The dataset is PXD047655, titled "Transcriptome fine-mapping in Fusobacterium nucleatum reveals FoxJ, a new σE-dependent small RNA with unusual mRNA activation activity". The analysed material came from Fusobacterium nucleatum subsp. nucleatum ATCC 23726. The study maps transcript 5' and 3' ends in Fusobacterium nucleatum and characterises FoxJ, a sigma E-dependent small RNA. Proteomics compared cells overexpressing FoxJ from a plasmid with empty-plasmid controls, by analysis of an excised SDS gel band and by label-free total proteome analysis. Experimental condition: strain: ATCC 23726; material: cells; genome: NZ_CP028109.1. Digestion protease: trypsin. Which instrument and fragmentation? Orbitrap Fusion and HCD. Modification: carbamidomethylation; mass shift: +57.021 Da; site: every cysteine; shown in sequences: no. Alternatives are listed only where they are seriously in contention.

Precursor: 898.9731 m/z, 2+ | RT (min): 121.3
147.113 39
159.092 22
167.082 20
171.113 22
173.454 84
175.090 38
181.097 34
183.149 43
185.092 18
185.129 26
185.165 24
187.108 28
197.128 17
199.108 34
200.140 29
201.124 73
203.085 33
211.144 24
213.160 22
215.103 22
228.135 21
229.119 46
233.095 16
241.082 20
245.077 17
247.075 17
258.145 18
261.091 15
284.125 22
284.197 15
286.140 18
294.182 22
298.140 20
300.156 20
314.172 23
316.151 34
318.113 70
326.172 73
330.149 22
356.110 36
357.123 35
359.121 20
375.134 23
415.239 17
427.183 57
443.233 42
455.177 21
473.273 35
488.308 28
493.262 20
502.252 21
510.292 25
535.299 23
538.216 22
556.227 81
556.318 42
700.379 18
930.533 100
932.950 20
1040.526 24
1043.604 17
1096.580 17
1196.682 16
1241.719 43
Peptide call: (pyro)-QEDVTPTIPTMILIDK
ID confidence: 0.99
Elemental formula: C80H133N17O27S
Monoisotopic mass: 1795.9278 Da
Precursor mass error: +2.2 ppm
Matched intensity: 33%
From protein: Lipoprotein (HMPREF0397_0201, D5RAG6)
Stretches of unproven order: Q1-E2, P6-I8, P9-I12, L13-D15
Peaks accounted for: 147.113 is y1; 488.308 is y4; 930.533 is y8; 1241.719 is y11; 241.082 is b2; 356.110 is b3; 455.177 is b4; 556.227 is b5; 538.216 is b5-H2O; 427.183 is a4; 298.140 is DVT-H2O internal; 300.156 is TPT internal; 316.151 is DVT internal; 330.149 is PTM internal; 443.233 is IPTM internal; 510.292 is PTIPT internal; 556.318 is PTMIL internal